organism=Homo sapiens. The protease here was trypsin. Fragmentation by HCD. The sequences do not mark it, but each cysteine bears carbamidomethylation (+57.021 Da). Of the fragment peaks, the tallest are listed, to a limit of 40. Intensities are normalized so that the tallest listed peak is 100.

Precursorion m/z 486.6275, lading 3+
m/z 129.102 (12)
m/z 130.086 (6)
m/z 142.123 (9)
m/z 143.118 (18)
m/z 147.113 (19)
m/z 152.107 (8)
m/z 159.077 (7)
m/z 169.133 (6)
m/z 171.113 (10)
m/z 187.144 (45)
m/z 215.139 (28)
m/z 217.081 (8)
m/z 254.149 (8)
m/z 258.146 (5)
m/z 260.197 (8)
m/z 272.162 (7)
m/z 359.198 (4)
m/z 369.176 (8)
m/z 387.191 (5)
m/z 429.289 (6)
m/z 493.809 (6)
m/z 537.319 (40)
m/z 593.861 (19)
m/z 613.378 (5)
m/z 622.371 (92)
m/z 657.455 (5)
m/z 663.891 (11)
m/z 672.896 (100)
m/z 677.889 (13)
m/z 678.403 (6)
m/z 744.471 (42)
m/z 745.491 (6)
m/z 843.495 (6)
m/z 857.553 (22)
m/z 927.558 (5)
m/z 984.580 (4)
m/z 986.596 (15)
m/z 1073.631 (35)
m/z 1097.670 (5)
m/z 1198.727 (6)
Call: LTGLSEISQRLLK
Posterior probability: 0.99
Modified residues: none; Formula: C64H116N18O20; Mass error: -0.5 ppm; Protein: Dedicator of cytokinesis protein 10 (DOCK10, Q96BY6); Residues: 1903-1915; Precursor neutral mass: 1456.861 Da
Annotation: y1-H2O at 129.102 | y1-NH3 at 130.086 | internal GL-CO at 143.118 | y1 at 147.113 | internal TG at 159.077 | internal GL at 171.113 | y3²⁺ at 187.144 | b2 at 215.139 | internal SE at 217.081 | b3-H2O at 254.149 | internal GLS at 258.146 | y2 at 260.197 | b3 at 272.162 | internal GLSE at 387.191 | y9²⁺ at 537.319 | y10²⁺ at 593.861 | y11²⁺ at 622.371 | y12-H2O²⁺ at 663.891 | y12²⁺ at 672.896 | y6 at 744.471 | y7 at 857.553 | y8 at 986.596 | y9 at 1073.631